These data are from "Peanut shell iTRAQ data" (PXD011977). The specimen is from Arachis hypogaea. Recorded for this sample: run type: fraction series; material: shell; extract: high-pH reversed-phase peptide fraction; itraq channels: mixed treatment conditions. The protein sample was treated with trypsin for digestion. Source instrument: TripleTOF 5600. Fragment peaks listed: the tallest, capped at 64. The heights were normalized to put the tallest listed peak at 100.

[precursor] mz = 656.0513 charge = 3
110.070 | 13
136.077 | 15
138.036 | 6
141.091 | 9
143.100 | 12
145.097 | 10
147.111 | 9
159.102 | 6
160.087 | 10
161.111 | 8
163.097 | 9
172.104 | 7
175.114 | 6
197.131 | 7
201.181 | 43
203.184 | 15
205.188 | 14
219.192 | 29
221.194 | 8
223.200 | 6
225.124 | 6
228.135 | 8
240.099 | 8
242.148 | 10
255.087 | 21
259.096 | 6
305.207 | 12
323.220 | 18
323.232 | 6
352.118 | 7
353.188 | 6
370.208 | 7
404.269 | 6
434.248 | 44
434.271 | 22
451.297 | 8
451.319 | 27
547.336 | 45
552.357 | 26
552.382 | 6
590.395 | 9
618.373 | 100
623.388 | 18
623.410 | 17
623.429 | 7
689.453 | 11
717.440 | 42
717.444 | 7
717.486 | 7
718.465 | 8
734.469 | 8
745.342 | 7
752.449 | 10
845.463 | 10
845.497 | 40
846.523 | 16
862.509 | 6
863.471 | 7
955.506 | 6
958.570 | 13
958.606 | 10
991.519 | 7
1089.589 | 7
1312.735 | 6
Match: (itraq8)-ELAVQIQQEATK(itraq8)
Certainty: near certain, 99%
Formula: C72[13C]14H148N22[15N]2O27
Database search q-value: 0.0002
Observed mass: 1965.132 Da
Fragment annotation: 451.319 = y1 | 552.357 = y2 | 623.410 = y3 | 752.449 = y4 | 434.248 = b1 | 547.336 = b2 | 618.373 = b3 | 717.444 = b4 | 845.497 = b5 | 958.570 = b6 | 862.509 = y5-H2O | 863.471 = y5-NH3 | 991.519 = y6-NH3 | 370.208 = internal QIQ